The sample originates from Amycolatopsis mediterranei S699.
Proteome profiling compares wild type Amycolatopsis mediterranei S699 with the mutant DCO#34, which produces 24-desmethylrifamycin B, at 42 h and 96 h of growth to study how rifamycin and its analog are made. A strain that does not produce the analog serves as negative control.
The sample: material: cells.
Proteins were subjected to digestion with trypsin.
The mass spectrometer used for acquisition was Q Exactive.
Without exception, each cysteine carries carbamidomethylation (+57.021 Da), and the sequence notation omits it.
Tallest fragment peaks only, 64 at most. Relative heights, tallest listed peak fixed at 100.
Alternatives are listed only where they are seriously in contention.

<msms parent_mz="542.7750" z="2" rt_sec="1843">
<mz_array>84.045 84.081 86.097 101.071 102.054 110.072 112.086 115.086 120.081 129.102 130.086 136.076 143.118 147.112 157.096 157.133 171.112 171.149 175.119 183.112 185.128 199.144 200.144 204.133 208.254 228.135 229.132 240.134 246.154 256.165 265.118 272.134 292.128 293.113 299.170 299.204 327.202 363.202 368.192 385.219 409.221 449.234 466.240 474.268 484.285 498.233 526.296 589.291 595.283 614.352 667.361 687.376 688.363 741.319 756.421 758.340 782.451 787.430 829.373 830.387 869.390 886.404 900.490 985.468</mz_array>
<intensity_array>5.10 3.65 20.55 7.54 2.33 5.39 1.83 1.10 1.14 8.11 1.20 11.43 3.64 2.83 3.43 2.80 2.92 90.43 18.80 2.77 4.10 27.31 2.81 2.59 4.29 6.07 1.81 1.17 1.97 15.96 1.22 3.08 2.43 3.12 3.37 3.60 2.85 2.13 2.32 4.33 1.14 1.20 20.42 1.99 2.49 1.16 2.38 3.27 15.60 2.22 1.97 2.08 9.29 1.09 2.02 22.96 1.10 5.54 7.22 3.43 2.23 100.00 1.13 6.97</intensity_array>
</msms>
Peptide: VVGAYEGYAR
How sure: firm, 99%
Not ruled out: none close
PTMs: none
Chemical formula: C49H73N13O15
Calculated mass: 1083.5349 Da
Mass error: +0.5 ppm
Intensity explained: 73%
Backbone bonds with an ion: 9 of 9
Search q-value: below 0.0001
Identified fragments: 886.404 (y8), 171.149 (a2), 199.144 (b2), 758.340 (y6), 466.240 (y4), 175.119 (y1), 256.165 (b3), 595.283 (y5), 136.076 (imm(Y)), 129.102 (int(VG-CO)), 985.468 (y9), 228.135 (int(VGA)), 84.045 (imm(E-H2O)), 157.096 (int(VG)), 293.113 (int(YE)), 327.202 (b4), 292.128 (int(GAY)), 102.054 (imm(E)), 246.154 (y2), 112.086 (imm(R-NH3)), 229.132 (y2-NH3), 265.118 (int(YE-CO)), 409.221 (y3), 741.319 (y6-NH3)